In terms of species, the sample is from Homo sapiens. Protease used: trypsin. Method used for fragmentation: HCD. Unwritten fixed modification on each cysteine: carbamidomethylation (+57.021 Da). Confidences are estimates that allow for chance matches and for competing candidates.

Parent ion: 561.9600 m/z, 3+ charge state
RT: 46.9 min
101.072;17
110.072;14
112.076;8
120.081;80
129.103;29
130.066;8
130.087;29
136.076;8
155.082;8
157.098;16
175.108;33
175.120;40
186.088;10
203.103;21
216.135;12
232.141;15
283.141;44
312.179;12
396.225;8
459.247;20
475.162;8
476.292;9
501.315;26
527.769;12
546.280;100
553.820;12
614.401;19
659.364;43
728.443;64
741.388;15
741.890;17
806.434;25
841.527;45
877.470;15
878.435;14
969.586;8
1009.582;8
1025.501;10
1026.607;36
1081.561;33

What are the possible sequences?
TTGQSKGFAFISFHR (very strong)

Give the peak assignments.
imm(Q)	101.07
imm(H)	110.07
imm(F)	120.08
a2	175.11
y1	175.12
GQ internal	186.09
b2	203.10
SK internal	216.14
y2	312.18
y3	459.25
y4	546.28
y5	659.36
y13++	741.39
y13++ M+1	741.89
y6	806.43
y7	877.47
b9	878.44
b10	1025.50
y9	1081.56

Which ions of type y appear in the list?
y1, y2, y3, y4, y5, y6, y7, y9 and y13.